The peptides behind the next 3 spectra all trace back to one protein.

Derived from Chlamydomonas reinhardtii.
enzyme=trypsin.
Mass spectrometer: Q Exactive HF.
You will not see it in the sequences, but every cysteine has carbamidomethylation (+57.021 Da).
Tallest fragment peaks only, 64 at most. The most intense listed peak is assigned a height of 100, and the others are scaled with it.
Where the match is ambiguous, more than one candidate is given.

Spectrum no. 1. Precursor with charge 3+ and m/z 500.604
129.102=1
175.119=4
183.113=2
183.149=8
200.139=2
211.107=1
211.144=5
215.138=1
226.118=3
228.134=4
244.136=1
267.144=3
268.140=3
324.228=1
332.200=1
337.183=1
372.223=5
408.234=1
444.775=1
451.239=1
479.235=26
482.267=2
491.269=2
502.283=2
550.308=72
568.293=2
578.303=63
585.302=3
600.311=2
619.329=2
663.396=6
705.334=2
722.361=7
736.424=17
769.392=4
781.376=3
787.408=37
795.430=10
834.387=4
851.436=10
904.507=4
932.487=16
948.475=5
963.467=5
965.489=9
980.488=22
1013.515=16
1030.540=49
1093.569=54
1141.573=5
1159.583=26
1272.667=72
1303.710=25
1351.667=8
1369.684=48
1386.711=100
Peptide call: INLESRPWISER, probability 99%
Fragment matches: y1 (175.119) | y6 (787.408) | y8 (1030.540) | y9 (1159.583) | y10 (1272.667) | y11 (1386.711) | b2 (228.134) | y6-H2O (769.392) | y8-NH3 (1013.515) | y9-H2O (1141.573) | y11-NH3 (1369.684) | b2-NH3 (211.107) | a2 (200.139)

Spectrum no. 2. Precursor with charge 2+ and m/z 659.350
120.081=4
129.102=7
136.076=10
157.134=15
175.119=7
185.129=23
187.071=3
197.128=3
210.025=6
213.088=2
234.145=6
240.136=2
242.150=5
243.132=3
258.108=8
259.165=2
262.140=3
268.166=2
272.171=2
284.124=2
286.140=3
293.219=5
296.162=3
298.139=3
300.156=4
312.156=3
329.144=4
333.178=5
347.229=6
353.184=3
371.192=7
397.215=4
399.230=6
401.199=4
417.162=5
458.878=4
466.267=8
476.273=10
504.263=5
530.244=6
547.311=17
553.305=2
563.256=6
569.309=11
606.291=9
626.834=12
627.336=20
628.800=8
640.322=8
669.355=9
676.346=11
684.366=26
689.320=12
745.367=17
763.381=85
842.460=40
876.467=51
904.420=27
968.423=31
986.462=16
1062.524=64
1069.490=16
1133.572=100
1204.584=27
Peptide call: LAAGELSEAELSK, probability 99%
Fragment matches: y2 (234.145) | y3 (347.229) | y4 (476.273) | y5 (547.311) | y6 (676.346) | y7 (763.381) | y8 (876.467) | y10 (1062.524) | y11 (1133.572) | y12 (1204.584) | b2 (185.129) | y1-H2O (129.102) | y7-H2O (745.367) | a2 (157.134) | internal-GE (187.071) | internal-EL (243.132) | internal-AGE (258.108) | internal-GEL (300.156) | internal-AAGE (329.144) | internal-AGEL (371.192) | internal-SEAE (417.162)

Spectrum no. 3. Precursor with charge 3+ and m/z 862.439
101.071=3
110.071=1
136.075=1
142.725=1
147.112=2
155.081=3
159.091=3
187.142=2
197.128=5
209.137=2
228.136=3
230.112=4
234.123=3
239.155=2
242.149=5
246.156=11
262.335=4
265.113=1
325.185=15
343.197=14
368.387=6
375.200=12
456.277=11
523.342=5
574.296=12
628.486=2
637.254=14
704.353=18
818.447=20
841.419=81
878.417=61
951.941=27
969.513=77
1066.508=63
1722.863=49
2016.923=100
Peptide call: LTQLINFWQDEEVKHTVEEAR, probability 99%
Fragment matches: y2 (246.156) | y3 (375.200) | y6 (704.353) | y7 (841.419) | y8 (969.513) | y14++ (878.417) | y15++ (951.941) | y16 (2016.923) | b3 (343.197) | b4 (456.277) | b2-H2O (197.128) | b3-H2O (325.185) | a2 (187.142) | internal-IN (228.136) | internal-TQ (230.112) | internal-QL (242.149) | imm. Q (101.071) | imm. H (110.071) | imm. W (159.091)

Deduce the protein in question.
30S ribosomal protein 3, chloroplastic (CHLRE_02g083950v5, A8I8A3).

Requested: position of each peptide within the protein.
LAAGELSEAELSK (114-126), INLESRPWISER (247-258), LTQLINFWQDEEVKHTVEEAR (267-287).

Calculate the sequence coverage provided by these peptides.
46 out of 298 residues (15%).